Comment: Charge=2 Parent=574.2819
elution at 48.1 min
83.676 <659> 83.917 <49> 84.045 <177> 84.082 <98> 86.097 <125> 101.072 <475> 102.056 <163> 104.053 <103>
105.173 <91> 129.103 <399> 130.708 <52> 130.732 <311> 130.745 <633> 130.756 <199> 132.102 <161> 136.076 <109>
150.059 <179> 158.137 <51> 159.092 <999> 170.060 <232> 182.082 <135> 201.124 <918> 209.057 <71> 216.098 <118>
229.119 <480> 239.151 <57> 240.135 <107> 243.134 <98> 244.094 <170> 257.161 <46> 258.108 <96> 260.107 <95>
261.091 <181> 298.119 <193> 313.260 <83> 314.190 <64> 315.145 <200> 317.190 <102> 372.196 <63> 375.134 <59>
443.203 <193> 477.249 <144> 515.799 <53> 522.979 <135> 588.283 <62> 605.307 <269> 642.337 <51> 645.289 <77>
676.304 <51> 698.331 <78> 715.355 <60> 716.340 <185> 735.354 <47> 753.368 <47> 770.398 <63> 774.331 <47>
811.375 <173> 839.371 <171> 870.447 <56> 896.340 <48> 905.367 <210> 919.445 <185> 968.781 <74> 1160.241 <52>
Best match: VEWQQKAQM 99%
Modified residues: none
Calculated mass: 1146.5492 Da
Error: +0.1 ppm
Protein: Moesin (MSN, P26038)
Residues: 443-451
Organism: Homo sapiens
Order not shown by the fragments: V1-E2, W3-Q4, K6-A7
Identified fragments: 159.092 -> imm(W), 201.124 -> a2, 229.119 -> b2, 101.072 -> imm(Q), 605.307 -> y5, 443.203 -> int(WQQ), 716.340 -> y6-NH3, 919.445 -> y7, 261.091 -> y2-NH3, 150.059 -> y1, 84.045 -> imm(E-H2O), 102.056 -> imm(E), 477.249 -> y4, 104.053 -> imm(M), 84.082 -> imm(K-NH3), 260.107 -> y2-H2O, 588.283 -> y5-NH3, 870.447 -> b7

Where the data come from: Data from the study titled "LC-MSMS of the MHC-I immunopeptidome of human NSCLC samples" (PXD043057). In terms of species, the sample is from Homo sapiens. Experimental condition: material: lung tumor tissue; clinical group: non-small cell lung carcinoma; extract: MHC class I immunoprecipitation (W6/32), eluted peptides. The analysis was done without digesting the sample with a protease. Which instrument? orbitrap.